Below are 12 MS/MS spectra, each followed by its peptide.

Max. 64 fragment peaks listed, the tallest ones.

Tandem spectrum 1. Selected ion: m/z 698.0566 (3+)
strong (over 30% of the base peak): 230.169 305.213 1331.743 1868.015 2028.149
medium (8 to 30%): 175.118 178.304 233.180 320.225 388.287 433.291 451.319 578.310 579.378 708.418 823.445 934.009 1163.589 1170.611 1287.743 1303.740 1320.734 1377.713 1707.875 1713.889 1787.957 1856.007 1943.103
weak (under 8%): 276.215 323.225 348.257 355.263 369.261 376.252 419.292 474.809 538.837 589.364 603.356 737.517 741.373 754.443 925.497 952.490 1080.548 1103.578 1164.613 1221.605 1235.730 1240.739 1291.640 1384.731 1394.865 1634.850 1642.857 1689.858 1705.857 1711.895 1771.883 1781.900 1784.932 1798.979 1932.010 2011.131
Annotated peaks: y1 = 451.319 | y2 = 579.378 | y3 = 708.418 | y4 = 823.445 | y5 = 952.490 | y6 = 1080.548 | b1 = 737.517 | b1(2+) = 369.261 | b2(2+) = 433.291 | b6 = 1384.731 | y7-64 = 1163.589 | y8-64 = 1291.640 | b6-64 = 1320.734 | intact tag = 305.213
Putative IDs:
1) [TMTpro]-K[TMTpro]QM[Oxidation]QEDEQK[TMTpro] (90%)
Chemical formula: C70[13C]21H153N17[15N]6O29S | Theoretical neutral mass: 2091.1452 Da | Explained intensity: 22% | Cleavages seen: 8 of 8 | Protein: Paralemmin-1 (Palm, Q9Z0P4) | Location: 72-80

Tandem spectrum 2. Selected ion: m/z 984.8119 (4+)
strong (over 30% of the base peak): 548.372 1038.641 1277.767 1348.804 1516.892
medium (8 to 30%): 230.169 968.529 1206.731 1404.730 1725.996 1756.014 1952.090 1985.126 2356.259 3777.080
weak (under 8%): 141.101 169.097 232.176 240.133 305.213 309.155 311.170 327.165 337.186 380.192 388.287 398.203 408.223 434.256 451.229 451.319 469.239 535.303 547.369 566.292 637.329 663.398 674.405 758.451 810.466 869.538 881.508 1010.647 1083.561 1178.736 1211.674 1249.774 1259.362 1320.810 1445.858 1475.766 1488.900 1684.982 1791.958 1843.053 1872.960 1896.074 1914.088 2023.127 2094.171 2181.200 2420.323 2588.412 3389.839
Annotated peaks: y1 = 451.319 | y2 = 548.372 | y3 = 663.398 | y4 = 810.466 | y5 = 881.508 | y6 = 968.529 | y7 = 1083.561 | y10 = 1725.996 | y12 = 1952.090 | y13 = 2023.127 | y14 = 2094.171 | y15 = 2181.200 | y18 = 2420.323 | y20 = 2588.412 | b1 = 434.256 | b2 = 535.303 | b4 = 1038.641 | b6 = 1206.731 | b7 = 1277.767 | b8 = 1348.804 | b9 = 1445.858 | b10 = 1516.892 | b12 = 1684.982 | b13 = 1756.014 | b14 = 1843.053 | b15 = 1914.088 | b16 = 1985.126 | b15-18 = 1896.074 | a4 = 1010.647 | a6 = 1178.736 | a7 = 1249.774 | a8 = 1320.810 | a10 = 1488.900 | int PA-28 = 141.101 | int PA = 169.097 | int PAA = 240.133 | int PAAA = 311.170 | int PAAS = 327.165 | int APAP = 337.186 | int PAASA = 398.203 | int PAAAP = 408.223 | int PAASAA = 469.239 | int PEPLK[TMTpro] = 869.538 | intact tag = 305.213
Putative IDs:
1) [TMTpro]-ETAK[TMTpro]PAAAPAPAASAAPEPLK[TMTpro]DSAFDPK[TMTpro] (99%)
Chemical formula: C153[13C]28H291N35[15N]8O52 | Theoretical neutral mass: 3935.2150 Da | Explained intensity: 84% | Cleavages seen: 21 of 27 | Protein: Myosin, light polypeptide 4 (Myl4, D6RFU4) | Location: 11-38

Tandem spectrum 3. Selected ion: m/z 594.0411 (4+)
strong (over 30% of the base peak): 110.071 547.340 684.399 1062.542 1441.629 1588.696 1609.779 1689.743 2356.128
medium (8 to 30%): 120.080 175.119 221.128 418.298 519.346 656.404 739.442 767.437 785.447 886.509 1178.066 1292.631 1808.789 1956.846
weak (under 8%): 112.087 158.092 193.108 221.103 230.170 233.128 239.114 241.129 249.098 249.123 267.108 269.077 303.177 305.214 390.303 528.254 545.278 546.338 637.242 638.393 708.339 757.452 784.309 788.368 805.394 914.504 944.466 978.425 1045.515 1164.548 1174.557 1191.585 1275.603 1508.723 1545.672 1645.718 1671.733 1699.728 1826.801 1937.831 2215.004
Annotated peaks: y1 = 175.119 | y3 = 303.177 | y5 = 545.278 | y6 = 708.339 | y7 = 805.394 | y9 = 1062.542 | y10 = 1191.585 | y11 = 1292.631 | y12 = 1441.629 | y13 = 1588.696 | y14 = 1689.743 | y15 = 1826.801 | y16(2+) = 978.425 | b1 = 418.298 | b2 = 547.340 | b3 = 684.399 | b4 = 785.447 | y1-17 = 158.092 | y5-17 = 528.254 | y7-17 = 788.368 | y8-17 = 944.466 | y9-17 = 1045.515 | y10-17 = 1174.557 | y11-17 = 1275.603 | y14-18 = 1671.733 | y15-18 = 1808.789 | y16-18 = 1937.831 | b4-18 = 767.437 | b5-18 = 914.504 | b7-18 = 1164.548 | a1 = 390.303 | a2 = 519.346 | a3 = 656.404 | a4 = 757.452 | int HT-18 = 221.103 | int TF-28 = 221.128 | int HT = 239.114 | int EH-18 = 249.098 | int TF = 249.123 | int EH = 267.108 | Imm-H = 110.071 | Imm-R-17 = 112.087 | Imm-F = 120.080 | intact tag = 305.214
Putative IDs:
1) [+304.2071]-LEHTFC[+45.9877]TETRPYNQGAR (90%)
Protein: Methylthioribose-1-phosphate isomerase (Mri1, Q9CQT1) | Location: 194-210

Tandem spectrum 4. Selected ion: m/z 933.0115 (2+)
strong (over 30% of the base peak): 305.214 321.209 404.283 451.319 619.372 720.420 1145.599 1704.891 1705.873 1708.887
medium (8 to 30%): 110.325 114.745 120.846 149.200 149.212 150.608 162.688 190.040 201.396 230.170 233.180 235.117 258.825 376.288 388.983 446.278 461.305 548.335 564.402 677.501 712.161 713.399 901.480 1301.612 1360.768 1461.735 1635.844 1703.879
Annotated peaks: y1 = 451.319 | y2 = 564.402 | y3 = 713.399 | y5 = 901.480 | y7 = 1145.599 | y11 = 1461.735 | b1 = 404.283 | b2 = 461.305 | b3 = 548.335 | b4 = 619.372 | b5 = 720.420 | b10 = 1301.612 | a1 = 376.288 | intact tag = 305.214
Putative IDs:
1) [+304.2071]-VGSATPFSTC[+45.9877]LK[+304.2071] (90%)
Protein: Alpha-sarcoglycan (Sgca, P82350) | Location: 200-211

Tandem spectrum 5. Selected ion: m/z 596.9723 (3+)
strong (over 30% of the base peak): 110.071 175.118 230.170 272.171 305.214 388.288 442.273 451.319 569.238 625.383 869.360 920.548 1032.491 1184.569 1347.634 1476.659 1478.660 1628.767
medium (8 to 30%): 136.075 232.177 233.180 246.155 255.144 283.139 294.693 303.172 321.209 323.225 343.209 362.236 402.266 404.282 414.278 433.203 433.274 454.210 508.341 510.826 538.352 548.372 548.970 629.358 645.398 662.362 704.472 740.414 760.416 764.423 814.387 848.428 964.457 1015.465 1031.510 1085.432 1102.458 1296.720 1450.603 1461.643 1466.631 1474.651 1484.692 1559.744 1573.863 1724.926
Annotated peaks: y1 = 175.118 | y2 = 272.171 | y3 = 704.472 | y5 = 920.548 | y7 = 1184.569 | y8 = 1347.634 | b1 = 442.273 | b2(2+) = 303.172 | b4 = 869.360 | b6 = 1085.432 | y2-17 = 255.144 | a1 = 414.278 | Imm-H = 110.071 | Imm-Y = 136.075 | intact tag = 305.214
Putative IDs:
1) [+304.2071]-HYC[+45.9877]DSEK[+304.2071]PR (90%)

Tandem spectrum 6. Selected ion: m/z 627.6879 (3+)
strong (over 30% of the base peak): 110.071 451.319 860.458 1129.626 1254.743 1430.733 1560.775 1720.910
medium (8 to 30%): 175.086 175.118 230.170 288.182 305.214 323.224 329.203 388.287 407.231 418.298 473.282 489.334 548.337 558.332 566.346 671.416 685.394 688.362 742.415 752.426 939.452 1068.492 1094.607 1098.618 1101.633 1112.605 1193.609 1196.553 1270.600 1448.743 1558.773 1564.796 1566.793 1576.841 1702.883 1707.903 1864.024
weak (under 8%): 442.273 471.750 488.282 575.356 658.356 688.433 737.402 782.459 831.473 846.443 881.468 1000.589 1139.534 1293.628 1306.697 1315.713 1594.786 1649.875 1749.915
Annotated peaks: y1 = 451.319 | y2 = 566.346 | y3 = 752.426 | y4 = 881.468 | y7 = 1193.609 | y8 = 1306.697 | b2 = 575.356 | b2(2+) = 288.182 | b6 = 1000.589 | b7 = 1129.626 | b8 = 1315.713 | b8(2+) = 658.356 | b9 = 1430.733 | y2-18 = 548.337 | b2-17 = 558.332 | b3-17 = 671.416 | b7-17 = 1112.605 | a7 = 1101.633 | intact tag = 305.214
Putative IDs:
1) [TMTpro]-NRLPSQEWDK[TMTpro] (99%)
Chemical formula: C71[13C]14H135N19[15N]4O24 | Theoretical neutral mass: 1880.0401 Da | Explained intensity: 33% | Cleavages seen: 6 of 9 | Protein: Alpha-1,3/1,6-mannosyltransferase ALG2 (Alg2, Q9DBE8) | Location: 252-261

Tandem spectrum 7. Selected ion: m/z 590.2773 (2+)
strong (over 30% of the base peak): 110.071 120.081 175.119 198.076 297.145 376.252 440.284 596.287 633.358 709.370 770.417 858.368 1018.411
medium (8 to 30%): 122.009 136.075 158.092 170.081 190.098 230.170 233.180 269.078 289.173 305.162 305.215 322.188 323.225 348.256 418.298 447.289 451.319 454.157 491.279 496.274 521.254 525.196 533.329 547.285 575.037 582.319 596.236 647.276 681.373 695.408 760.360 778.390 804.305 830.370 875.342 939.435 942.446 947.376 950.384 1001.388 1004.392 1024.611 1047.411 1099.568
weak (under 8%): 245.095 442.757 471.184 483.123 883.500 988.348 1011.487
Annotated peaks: y1 = 175.119 | y2 = 322.188 | y3 = 471.184 | y6 = 804.305 | b1 = 376.252 | b2 = 447.289 | b3 = 596.287 | b4 = 709.370 | b5 = 858.368 | y1-17 = 158.092 | y2-17 = 305.162 | y3-17 = 454.157 | a1 = 348.256 | a4 = 681.373 | a5 = 830.370 | int AC[+45.9877]LC[+45.9877] = 483.123 | Imm-F = 120.081 | intact tag = 305.215
Putative IDs:
1) [+304.2071]-AAC[+45.9877]LC[+45.9877]FR (90%)

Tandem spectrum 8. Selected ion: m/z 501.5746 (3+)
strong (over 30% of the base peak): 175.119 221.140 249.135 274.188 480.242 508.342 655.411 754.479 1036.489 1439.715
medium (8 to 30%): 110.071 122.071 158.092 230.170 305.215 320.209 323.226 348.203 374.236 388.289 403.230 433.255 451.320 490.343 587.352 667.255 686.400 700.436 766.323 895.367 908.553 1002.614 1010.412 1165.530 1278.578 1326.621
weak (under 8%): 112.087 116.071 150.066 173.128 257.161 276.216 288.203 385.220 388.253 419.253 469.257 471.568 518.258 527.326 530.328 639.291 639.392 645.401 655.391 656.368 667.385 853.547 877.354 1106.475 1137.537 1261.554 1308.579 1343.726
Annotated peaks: y1 = 175.119 | y2 = 274.188 | y3 = 403.230 | y4 = 518.258 | y5 = 667.255 | y6 = 766.323 | y7 = 895.367 | y1-17 = 158.092 | y2-17 = 257.161 | y3-18 = 385.220 | y7-18 = 877.354 | b6-64 = 1036.489 | b7-64 = 1165.530 | prec-64(3+) = 480.242 | Imm-R-17 = 112.087 | intact tag = 305.215
Putative IDs:
1) [+304.2071]-M[+15.9949]REVC[+45.9877]DEVR (90%)
Protein: Serine hydroxymethyltransferase, mitochondrial (Shmt2, Q9CZN7) | Location: 237-245

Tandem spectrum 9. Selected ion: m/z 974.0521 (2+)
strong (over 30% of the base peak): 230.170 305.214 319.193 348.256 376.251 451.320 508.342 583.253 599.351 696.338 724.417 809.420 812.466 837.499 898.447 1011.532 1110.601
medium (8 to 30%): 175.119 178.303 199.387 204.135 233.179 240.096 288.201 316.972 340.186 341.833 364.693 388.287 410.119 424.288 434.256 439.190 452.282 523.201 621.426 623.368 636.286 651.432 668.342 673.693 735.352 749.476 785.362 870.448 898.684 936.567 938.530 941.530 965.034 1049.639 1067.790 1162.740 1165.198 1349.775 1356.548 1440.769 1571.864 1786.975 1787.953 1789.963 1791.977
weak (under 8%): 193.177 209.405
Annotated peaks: y1 = 451.320 | y2 = 508.342 | y3 = 623.368 | y4 = 724.417 | y5 = 837.499 | y6 = 936.567 | y8 = 1162.740 | b1 = 376.251 | b4 = 785.362 | b5 = 898.447 | b6 = 1011.532 | b7 = 1110.601 | a1 = 348.256 | a5 = 870.448 | int PC[+45.9877]Y = 410.119 | int PC[+45.9877]YL = 523.201 | int PC[+45.9877]YLI = 636.286 | int PC[+45.9877]YLIV = 735.352 | intact tag = 305.214
Putative IDs:
1) [+304.2071]-APC[+45.9877]YLIVLTDGK[+304.2071] (90%)
Protein: Collagen alpha-5(VI) chain (Col6a5, A6H584) | Location: 575-586

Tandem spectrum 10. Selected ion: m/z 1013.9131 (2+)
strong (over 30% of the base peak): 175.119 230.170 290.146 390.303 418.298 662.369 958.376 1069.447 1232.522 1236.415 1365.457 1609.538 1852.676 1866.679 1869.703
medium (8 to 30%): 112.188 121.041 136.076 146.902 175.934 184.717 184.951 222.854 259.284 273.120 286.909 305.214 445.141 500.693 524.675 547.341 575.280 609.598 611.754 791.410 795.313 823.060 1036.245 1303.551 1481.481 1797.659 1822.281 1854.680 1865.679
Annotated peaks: y1 = 175.119 | y2 = 290.146 | y5 = 575.280 | y7 = 795.313 | y8 = 958.376 | y10 = 1236.415 | y11 = 1365.457 | y13 = 1609.538 | b1 = 418.298 | b2 = 547.341 | b3 = 662.369 | b4 = 791.410 | b6 = 1069.447 | b7 = 1232.522 | b8 = 1303.551 | y2-17 = 273.120 | a1 = 390.303 | Imm-Y = 136.076 | intact tag = 305.214
Putative IDs:
1) [+304.2071]-LEDEC[+45.9877]EYAC[+45.9877]GVEDR (90%)
Protein: Titin (Ttn, A2ASS6) | Location: 14675-14688

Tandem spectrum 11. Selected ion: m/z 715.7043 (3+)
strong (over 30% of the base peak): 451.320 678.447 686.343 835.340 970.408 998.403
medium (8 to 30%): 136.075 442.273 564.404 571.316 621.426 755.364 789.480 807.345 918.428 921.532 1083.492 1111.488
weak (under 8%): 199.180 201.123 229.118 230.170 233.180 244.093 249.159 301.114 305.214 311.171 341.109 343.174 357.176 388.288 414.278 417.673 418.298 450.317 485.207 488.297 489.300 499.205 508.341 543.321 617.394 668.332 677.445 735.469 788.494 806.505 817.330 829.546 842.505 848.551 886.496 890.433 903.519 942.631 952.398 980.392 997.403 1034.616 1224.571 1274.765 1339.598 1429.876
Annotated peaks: y1 = 451.320 | y2 = 564.404 | y3 = 621.426 | y4 = 678.447 | y5 = 806.505 | y6 = 921.532 | y7 = 1034.616 | b1 = 442.273 | b2 = 571.316 | b3 = 686.343 | b4 = 835.340 | b5 = 998.403 | b6 = 1111.488 | b7 = 1224.571 | b8 = 1339.598 | y5-17 = 789.480 | y6-18 = 903.519 | b3-18 = 668.332 | b4-18 = 817.330 | b5-18 = 980.392 | a1 = 414.278 | a2 = 543.321 | a4 = 807.345 | a5 = 970.408 | a6 = 1083.492 | int LD-28 = 201.123 | int LD = 229.118 | int DQ = 244.093 | int DQG = 301.114 | int LDQ = 357.176 | Imm-Y = 136.075 | intact tag = 305.214
Putative IDs:
1) [+304.2071]-HEDC[+45.9877]YILDQGGLK[+304.2071] (90%)
Protein: Villin-1 (Vil1, Q62468) | Location: 282-294

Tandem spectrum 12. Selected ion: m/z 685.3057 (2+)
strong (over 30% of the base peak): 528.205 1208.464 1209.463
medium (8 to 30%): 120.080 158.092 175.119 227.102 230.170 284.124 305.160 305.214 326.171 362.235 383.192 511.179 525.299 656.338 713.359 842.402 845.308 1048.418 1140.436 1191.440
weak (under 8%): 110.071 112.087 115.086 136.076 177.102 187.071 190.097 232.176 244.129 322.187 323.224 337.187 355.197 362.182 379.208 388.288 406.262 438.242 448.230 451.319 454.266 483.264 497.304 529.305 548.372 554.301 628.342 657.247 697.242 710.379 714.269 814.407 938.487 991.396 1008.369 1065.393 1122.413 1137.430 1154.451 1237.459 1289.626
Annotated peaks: y1 = 175.119 | y2 = 322.187 | y3 = 379.208 | y4 = 528.205 | y5 = 657.247 | y6 = 714.269 | y7 = 845.308 | y8 = 1008.369 | b1 = 362.235 | b2 = 525.299 | b3 = 656.338 | b4 = 713.359 | b5 = 842.402 | b6 = 991.396 | b7 = 1048.418 | y1-17 = 158.092 | y2-17 = 305.160 | y3-17 = 362.182 | y4-17 = 511.179 | y6-17 = 697.242 | a2 = 497.304 | a3 = 628.342 | a5 = 814.407 | int GE = 187.071 | Imm-R-17 = 112.087 | Imm-F = 120.080 | Imm-Y = 136.076 | intact tag = 305.214
Putative IDs:
1) [+304.2071]-GYMGEC[+45.9877]GFR (90%)
Protein: Alanine aminotransferase 1 (Gpt, Q8QZR5) | Location: 315-323

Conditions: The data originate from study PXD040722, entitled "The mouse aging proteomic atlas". Source organism: Mus musculus. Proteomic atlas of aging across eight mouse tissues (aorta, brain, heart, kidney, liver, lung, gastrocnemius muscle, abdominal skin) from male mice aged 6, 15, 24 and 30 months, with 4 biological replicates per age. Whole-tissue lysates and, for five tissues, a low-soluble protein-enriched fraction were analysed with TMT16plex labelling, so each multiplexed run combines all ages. The protease here was trypsin. Which instrument? Orbitrap Fusion Lumos.